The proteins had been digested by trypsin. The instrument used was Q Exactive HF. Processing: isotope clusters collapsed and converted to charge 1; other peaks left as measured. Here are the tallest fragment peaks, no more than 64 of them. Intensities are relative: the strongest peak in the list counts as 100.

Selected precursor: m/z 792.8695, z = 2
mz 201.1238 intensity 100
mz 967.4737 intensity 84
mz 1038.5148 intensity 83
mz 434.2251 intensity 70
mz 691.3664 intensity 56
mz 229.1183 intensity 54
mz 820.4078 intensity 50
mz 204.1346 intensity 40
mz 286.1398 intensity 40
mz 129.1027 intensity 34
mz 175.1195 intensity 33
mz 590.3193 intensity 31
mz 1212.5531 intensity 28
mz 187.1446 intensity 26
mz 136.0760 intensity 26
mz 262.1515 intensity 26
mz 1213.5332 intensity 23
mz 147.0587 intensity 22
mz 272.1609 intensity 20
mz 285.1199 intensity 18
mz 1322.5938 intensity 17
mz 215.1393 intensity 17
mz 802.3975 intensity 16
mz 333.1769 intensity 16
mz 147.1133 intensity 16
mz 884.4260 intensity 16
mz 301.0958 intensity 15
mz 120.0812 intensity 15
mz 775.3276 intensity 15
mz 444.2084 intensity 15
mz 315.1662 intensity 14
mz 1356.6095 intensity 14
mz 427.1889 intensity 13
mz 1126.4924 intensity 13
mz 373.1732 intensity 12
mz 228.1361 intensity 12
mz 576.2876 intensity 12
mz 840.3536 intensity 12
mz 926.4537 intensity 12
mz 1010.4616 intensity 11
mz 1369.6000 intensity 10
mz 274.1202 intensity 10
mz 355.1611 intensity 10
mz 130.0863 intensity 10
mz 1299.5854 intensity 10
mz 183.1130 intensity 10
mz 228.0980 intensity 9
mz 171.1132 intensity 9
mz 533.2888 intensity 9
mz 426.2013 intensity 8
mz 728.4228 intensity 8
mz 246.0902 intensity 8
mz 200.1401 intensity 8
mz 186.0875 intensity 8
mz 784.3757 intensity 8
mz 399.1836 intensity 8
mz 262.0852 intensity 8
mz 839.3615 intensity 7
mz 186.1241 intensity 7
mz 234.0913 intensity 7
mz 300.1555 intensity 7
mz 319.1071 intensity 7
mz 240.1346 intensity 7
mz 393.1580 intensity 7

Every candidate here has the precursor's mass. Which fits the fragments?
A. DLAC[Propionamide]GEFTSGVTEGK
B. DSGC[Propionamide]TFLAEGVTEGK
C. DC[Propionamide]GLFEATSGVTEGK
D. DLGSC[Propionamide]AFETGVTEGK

D

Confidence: 0.90
Assignments:
147.1133 y1
204.1346 y2
333.1769 y3
434.2251 y4
533.2888 y5
590.3193 y6
691.3664 y7
820.4078 y8
967.4737 y9
1038.5148 y10
1212.5531 y11
1299.5854 y12
1356.6095 y13
229.1183 b2
286.1398 b3
373.1732 b4
129.1027 y1-H2O
130.0863 y1-NH3
186.1241 y2-H2O
315.1662 y3-H2O
802.3975 y8-H2O
355.1611 b4-H2O
201.1238 a2
171.1132 int(LG)
234.0913 int(SC[Propionamide]-CO)
246.0902 int(C[Propionamide]A)
262.0852 int(SC[Propionamide])
301.0958 int(GSC[Propionamide]-H2O)
319.1071 int(GSC[Propionamide])
393.1580 int(C[Propionamide]AF)
120.0812 immonium F